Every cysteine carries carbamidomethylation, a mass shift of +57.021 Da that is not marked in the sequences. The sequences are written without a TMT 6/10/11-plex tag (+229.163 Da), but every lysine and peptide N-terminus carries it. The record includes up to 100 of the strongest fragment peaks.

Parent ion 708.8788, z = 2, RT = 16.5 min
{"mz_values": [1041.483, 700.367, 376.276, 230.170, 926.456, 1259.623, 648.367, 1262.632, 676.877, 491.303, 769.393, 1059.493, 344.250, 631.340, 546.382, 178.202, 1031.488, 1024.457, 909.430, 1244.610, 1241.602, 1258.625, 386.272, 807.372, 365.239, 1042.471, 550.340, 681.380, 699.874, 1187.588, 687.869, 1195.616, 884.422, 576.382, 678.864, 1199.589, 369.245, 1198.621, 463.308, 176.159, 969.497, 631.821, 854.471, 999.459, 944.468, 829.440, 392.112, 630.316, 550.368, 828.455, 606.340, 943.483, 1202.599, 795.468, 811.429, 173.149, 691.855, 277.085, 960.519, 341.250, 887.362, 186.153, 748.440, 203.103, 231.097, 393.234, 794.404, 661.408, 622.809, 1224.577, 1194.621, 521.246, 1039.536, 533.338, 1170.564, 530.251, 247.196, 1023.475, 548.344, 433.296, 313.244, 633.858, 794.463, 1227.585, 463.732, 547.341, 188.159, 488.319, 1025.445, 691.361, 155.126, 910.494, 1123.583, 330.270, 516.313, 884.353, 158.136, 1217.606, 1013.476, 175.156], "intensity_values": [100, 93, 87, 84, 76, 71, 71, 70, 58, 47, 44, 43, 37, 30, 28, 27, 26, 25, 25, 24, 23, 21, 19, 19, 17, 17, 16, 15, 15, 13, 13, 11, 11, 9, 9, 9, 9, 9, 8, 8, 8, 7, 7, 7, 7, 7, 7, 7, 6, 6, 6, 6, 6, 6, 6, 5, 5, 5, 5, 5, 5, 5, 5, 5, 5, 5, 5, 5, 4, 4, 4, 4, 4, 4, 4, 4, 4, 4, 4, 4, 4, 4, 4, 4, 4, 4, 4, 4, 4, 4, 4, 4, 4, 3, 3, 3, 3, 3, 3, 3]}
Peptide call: RFDYDDK (confident)
Modifications: only the fixed ones
Elemental formula: C58[13C]8H99N13[15N]2O19
Calculated monoisotopic mass: 1415.7451 Da
Mass error: -1.4 ppm
Bonds covered: 6 of 6
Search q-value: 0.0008
Taxon: Mus musculus
Measured neutral mass: 1415.743 Da
Stretches of unproven order: none
Matched peaks:
- 1041.483: b6
- 700.367: prec-NH3^2
- 376.276: y1
- 230.170: whole tag
- 926.456: b5
- 648.367: b3
- 491.303: y2
- 769.393: y4
- 631.340: b3-NH3
- 1031.488: y6
- 1024.457: b6-NH3
- 909.430: b5-NH3
- 386.272: b1
- 699.874: prec-H2O^2
- 884.422: y5
- 811.429: b4
- 794.404: b4-NH3
- 521.246: b6^2
- 533.338: b2
- 1023.475: b6-H2O
- 463.732: b5^2
- 516.313: b2-NH3
- 1013.476: y6-H2O

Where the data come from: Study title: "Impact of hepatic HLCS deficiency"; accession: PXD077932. The sample is from Mus musculus. Sample conditions: run type: fraction series; material: liver; genotype: Hlcs floxed; time: 24 h fasted; tmt mix: eGFP-injected control and iCre-injected Hlcs liver knockout; fraction: 1. The peptides result from digestion with trypsin. The peptide ions were fragmented by HCD; the mass spectrometer was Orbitrap Fusion Lumos.